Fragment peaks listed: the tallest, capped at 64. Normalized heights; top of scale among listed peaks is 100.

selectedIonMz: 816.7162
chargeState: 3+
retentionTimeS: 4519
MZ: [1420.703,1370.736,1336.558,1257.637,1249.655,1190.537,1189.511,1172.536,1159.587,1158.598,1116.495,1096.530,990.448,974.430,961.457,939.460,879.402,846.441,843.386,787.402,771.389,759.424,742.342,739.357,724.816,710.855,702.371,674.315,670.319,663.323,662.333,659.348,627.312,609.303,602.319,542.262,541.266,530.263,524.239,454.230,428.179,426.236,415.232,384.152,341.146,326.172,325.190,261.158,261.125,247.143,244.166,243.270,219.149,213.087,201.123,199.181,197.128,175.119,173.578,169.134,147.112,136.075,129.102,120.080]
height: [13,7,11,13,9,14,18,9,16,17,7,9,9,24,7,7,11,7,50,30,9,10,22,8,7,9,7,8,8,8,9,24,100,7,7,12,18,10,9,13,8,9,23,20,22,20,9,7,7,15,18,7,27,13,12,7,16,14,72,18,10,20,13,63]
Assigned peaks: 627.312 is y6; 120.080 is Imm-F; 843.386 is y8; 787.402 is b7; 219.149 is a2; 974.430 is y9; 415.232 is y4; 742.342 is y7; 341.146 is internal-PDQ; 326.172 is internal-PVE; 384.152 is internal-PDGN; 1189.511 is y12; 244.166 is y2; 169.134 is internal-PV-CO; 197.128 is internal-PV; 247.143 is b2; 129.102 is y1-H2O; 454.230 is internal-PDQL; 213.087 is internal-PD; 1336.558 is y13; 879.402 is y17-NH3++; 530.263 is y5; 147.112 is y1; 674.315 is b6; 428.179 is internal-SPDQ; 609.303 is y6-H2O; 724.816 is y14-NH3++
Interpretation: FVSPDQLPVEFGGTMTDPDGNPK
Confidence: 99%
Molecular formula: C108H162N26O37S; Calculated mass: 2447.1315 Da; Mass error: -1.9 ppm; Protein match: SEC14-like protein 4 (Sec14l4, Q8R0F9); Organism: Mus musculus; Measured neutral mass: 2447.127 Da; Residues whose order the peaks leave open: F1-V2, S3-Q6, P8-E10, G12-T14, G20-N21

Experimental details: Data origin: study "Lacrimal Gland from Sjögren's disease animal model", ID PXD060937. Sample source (organism): Mus musculus. The study compares the lacrimal gland proteome of a mouse model of Sjögren's disease and aqueous-deficient dry eye with wild-type control mice. Lacrimal glands from 38-week-old male NOD-derived NOR/LtJ mice and age- and sex-matched BALB/c controls were analysed by label-free quantitative proteomics. Sample details: material: lacrimal gland; strain: BALB/c; health: healthy control; time: 38 weeks of age; extract: urea lysate, S-Trap tryptic digest. The digestion used trypsin. MS/MS on Orbitrap Fusion ETD, fragmentation by HCD.